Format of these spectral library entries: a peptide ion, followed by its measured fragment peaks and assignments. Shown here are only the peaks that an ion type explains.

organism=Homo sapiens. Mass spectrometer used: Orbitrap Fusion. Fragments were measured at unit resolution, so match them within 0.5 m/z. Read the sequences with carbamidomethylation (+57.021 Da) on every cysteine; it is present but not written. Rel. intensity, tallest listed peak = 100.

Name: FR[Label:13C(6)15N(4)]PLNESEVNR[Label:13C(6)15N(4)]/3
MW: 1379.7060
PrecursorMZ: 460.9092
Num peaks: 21
167.1 17 y1-H2O
185.1 60 y1
264.1 20 y4++
281.1 35 y2-H2O
296.1 20 b2-H2O
297.2 99 b2-NH3
299.2 52 y2
314.1 65 b2
398.2 100 y3
399.2 18 y3 13C
411.3 18 b3
524.2 48 b4
527.2 69 y4
528.2 19 y4 13C
614.3 78 y5
615.3 23 y5 13C
638.3 78 b5
639.3 28 b5 13C
725.3 16 y6-H2O
743.3 21 y6
767.3 19 b6
Match probability: 0.99

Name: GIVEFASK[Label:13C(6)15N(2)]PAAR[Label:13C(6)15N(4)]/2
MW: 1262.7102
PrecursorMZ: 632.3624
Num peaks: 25
120.1 23 immonium F
143.1 56 a2
171.1 51 b2
185.1 26 y1
270.1 32 b3
399.2 15 b4
406.2 12 y4-H2O
424.2 65 y4
425.2 14 y4 13C
433.3 45 y8++
497.9 25 y9++
547.4 33 y10++
560.4 19 y5
647.4 67 y6
648.3 14 y6 13C
700.4 10 y7-H2O
718.4 86 y7
719.4 23 y7 13C
865.5 100 y8
866.5 39 y8 13C
976.5 10 y9-H2O
994.5 75 y9
995.5 38 y9 13C
1093.5 26 y10
1094.5 18 y10 13C
Match probability: 0.99

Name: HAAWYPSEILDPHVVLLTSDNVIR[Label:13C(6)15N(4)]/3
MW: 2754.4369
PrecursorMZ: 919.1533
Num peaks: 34
159.0 13 immonium W
181.1 33 a2
185.1 21 y1
209.1 100 b2
280.1 38 b3
314.1 20 y5++
438.2 16 a4
466.1 28 b4
511.3 40 y4
512.3 12 y4 13C
601.2 23 a5
629.3 52 b5
630.2 28 b5 13C
688.5 16 y12++
713.4 17 y6
737.4 26 y13++
759.5 25 b13++
814.4 54 y7
815.4 23 y7 13C
927.4 49 y8
928.4 30 y8 13C
942.3 16 b8
943.3 12 b8 13C
1040.6 59 y9
1041.5 43 y9 13C
1055.5 16 b9
1064.3 46 y19++
1139.6 98 y10
1140.6 81 y10 13C
1145.8 19 y20++
1238.7 58 y11
1283.5 42 b11
1472.8 67 y13
1473.8 69 y13 13C
Match probability: 0.99

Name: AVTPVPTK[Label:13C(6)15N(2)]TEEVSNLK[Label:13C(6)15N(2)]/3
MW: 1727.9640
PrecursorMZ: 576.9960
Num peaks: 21
143.1 69 a2
155.0 56 y1
171.1 63 b2
185.1 35 b4++
268.2 15 y2
272.0 31 b3
469.2 17 y4
532.2 25 y9++
565.4 15 b6
568.4 19 y5
570.9 20 precursor-H2O+++
582.9 19 y10++
631.5 100 y11++
680.9 28 y12++
697.4 15 y6
909.4 15 y8-H2O
927.4 37 y8
928.5 20 y8 13C
1063.5 14 y9
1261.6 39 y11
1262.6 32 y11 13C
Match probability: 0.99

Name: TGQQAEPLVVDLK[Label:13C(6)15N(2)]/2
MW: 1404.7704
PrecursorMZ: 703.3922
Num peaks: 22
137.1 36 y1-H2O
155.0 33 y1
159.1 26 b2
259.1 12 a3
268.2 49 y2
287.1 35 b3
383.2 38 y3
396.2 13 y7++
415.2 18 b4
482.3 40 y4
581.4 29 y5
615.2 13 b6
791.5 100 y7
792.4 47 y7 13C
808.4 16 b8-NH3
902.5 22 y8-H2O
920.5 32 y8
921.5 14 y8 13C
991.5 53 y9
992.5 34 y9 13C
1102.6 23 y10-NH3
1119.5 15 y10
Match probability: 0.99

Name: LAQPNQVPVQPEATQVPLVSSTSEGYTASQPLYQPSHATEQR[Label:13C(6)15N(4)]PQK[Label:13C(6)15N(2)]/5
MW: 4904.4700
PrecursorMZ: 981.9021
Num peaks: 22
313.2 10 b3
648.9 16 y11++
652.3 15 b6
734.4 16 b7-NH3
751.4 60 b7
752.4 25 b7 13C
794.5 12 y13++
899.6 100 y15++ or b17++
947.6 11 b9
1007.1 35 y17++
1042.7 28 y18++
1069.4 40 y29+++
1075.5 28 b10
1076.5 21 b10 13C
1093.2 40 y19++
1174.9 16 y20++
1296.6 40 y11
1297.6 24 y11 13C
1361.8 11 y24++
1448.9 30 y26++
1498.4 11 y27++
1603.4 41 y29++ or b31++
Match probability: 0.99